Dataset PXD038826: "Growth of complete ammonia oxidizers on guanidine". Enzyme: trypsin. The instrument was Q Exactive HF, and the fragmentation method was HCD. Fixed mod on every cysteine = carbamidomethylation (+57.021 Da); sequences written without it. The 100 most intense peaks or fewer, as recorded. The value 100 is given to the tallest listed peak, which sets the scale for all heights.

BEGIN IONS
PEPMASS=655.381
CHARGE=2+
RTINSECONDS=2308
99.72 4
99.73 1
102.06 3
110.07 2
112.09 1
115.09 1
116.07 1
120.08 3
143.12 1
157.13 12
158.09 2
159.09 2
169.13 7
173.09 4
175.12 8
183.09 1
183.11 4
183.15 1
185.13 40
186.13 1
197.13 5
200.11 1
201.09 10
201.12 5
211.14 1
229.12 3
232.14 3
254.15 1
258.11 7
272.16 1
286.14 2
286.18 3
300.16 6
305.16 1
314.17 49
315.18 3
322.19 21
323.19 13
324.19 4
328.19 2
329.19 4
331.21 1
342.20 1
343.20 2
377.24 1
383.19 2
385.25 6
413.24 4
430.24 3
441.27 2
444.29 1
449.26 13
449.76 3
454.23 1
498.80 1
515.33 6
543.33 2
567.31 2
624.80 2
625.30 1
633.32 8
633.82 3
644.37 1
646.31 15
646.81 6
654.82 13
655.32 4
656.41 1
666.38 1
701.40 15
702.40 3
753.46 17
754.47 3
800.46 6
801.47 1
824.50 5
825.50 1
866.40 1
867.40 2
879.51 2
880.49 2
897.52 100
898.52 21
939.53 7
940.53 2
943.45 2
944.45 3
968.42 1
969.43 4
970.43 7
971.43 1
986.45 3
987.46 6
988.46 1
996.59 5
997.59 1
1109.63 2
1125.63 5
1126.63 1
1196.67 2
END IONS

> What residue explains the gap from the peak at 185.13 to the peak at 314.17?
The spacing comes out at 129.04. That corresponds to glutamate (E), residue mass 129.04.

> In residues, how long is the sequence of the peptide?
The peptide has 13 residues.

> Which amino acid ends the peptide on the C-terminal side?
R (arginine).

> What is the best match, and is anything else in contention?
IAEVPVGEALVGR
Reliability: 99%
Runners-up: none

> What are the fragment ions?
y1 (175.12), y2 (232.14), y3 (331.21), y4 (444.29), y5 (515.33), y6 (644.37), y7 (701.40), y8 (800.46), y9 (897.52), y9²⁺ (449.26), y10 (996.59), y10²⁺ (498.80), y11 (1125.63), y12 (1196.67), b2 (185.13), b3 (314.17), b4 (413.24), b7 (666.38), y1-NH3 (158.09), y9-H2O (879.51), y9-NH3 (880.49), a2 (157.13), a3 (286.18), a4 (385.25), internal-VP-CO (169.13), internal-AE-CO (173.09), internal-VP (197.13), internal-AE (201.09), internal-EV-CO (201.12), internal-EV (229.12), internal-PVG (254.15), internal-GEA (258.11), internal-VGE (286.14), internal-AEV (300.16), internal-PVGE (383.19), internal-PVGEA (454.23), internal-PVGEAL (567.31), Imm-E (102.06), Imm-R-NH3 (112.09), b2+i (186.13), b3+i (315.18), y9²⁺+i (449.76), y7+i (702.40), y8+i (801.47), y9+i (898.52), y10+i (997.59), y11+i (1126.63)